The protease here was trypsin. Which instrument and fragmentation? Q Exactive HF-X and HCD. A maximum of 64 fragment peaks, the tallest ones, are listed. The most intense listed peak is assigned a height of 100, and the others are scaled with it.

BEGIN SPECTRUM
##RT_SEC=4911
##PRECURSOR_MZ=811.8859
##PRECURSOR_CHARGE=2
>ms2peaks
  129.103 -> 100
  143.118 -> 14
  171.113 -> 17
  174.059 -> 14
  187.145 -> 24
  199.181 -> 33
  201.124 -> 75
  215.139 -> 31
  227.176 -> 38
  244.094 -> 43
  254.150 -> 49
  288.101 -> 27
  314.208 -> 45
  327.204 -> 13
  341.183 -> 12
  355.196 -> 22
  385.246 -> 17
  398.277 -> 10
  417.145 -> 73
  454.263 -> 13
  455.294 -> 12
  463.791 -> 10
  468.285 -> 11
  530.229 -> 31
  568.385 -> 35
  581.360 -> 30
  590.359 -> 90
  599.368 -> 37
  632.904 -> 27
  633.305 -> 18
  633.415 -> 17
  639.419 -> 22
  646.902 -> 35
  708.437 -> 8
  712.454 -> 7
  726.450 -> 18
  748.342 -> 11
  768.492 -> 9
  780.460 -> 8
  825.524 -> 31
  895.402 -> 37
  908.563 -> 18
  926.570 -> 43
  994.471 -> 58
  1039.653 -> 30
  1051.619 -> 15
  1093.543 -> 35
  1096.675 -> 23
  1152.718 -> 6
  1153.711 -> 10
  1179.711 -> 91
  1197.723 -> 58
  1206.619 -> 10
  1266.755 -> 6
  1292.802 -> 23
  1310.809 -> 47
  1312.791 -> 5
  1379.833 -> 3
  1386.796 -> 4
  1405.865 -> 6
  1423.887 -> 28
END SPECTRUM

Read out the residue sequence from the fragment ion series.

The precursor's neutral mass is 1621.757 Da, given m/z 811.8859 and charge 2+.

Here is the y series, read from the C-terminus and starting from water plus a proton (19.018):
y 633.305: +614.287 = unidentified residues
y 748.342: +115.037 = D
y 895.402: +147.060 = F
y 994.471: +99.069 = V
y 1093.543: +99.072 = V
y 1206.619: +113.076 = L/I
The last y ion falls 416.15 short of MH+, which corresponds to unidentified residues

We read the b series from the N-terminus, starting from a proton (1.007):
b1 174.059: +173.052 = M with the terminal +42.01
b2 288.101: +114.042 = N
b3 417.145: +129.044 = E
b4 530.229: +113.084 = L/I

From these steps alone: [Acetyl]-MNELVVFD[gap 614.287]. L = Leu or Ile.

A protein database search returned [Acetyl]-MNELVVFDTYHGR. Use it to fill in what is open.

TYHGR weighs 614.292, for the gap of 614.287.
Whole peptide: calculated 1621.756 Da, measured 1621.757.

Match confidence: 0.99
Peak assignments: y5 (633.305), y6 (748.342), y7 (895.402), y8 (994.471), y9 (1093.543), y10 (1206.619), b1 (174.059), b2 (288.101), b3 (417.145), b4 (530.229)